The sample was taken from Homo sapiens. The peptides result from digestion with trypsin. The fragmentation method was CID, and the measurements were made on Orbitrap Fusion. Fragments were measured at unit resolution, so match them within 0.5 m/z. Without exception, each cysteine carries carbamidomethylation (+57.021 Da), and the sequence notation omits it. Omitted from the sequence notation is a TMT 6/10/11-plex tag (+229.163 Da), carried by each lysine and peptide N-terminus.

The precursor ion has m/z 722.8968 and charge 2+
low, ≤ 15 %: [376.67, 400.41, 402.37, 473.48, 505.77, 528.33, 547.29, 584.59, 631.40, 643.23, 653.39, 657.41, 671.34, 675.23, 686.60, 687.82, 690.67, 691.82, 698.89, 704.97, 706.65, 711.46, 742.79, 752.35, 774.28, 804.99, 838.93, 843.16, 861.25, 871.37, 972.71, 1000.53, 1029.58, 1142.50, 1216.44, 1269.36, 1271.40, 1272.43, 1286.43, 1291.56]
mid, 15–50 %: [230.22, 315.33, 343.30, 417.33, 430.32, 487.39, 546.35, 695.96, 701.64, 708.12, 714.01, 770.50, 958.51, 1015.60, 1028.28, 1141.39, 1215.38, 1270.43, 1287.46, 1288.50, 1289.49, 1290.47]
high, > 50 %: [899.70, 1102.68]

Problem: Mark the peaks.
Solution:
a1+ 315.33
b1+ 343.30
y3-NH3+ 400.41
a2+ 402.37
y3+ 417.33
b2+ 430.32
b3+ 487.39
y4-H2O+ 528.33
y4+ 546.35
y4+ isotope 547.29
b5-H2O+ 653.39
y5-H2O+ 657.41
b5+ 671.34
y5+ 675.23
precursor-H2O++ 714.01
b6+ 770.50
b7+ 899.70
y8+ 958.51
a8+ 1000.53
y9+ 1015.60
y10+ 1102.68

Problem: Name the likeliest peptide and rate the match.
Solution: LSGPSVEELER
Match confidence: confident

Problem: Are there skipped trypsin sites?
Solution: No.

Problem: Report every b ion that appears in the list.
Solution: b1, b2, b3, b5, b6 and b7.

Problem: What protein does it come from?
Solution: Golgi-associated PDZ and coiled-coil motif-containing protein (GOPC, Q9HD26), residues 150 to 160.

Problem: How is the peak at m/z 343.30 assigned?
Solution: The signal at m/z 343.30 is annotated b1+: the first residue (L), charge 1+.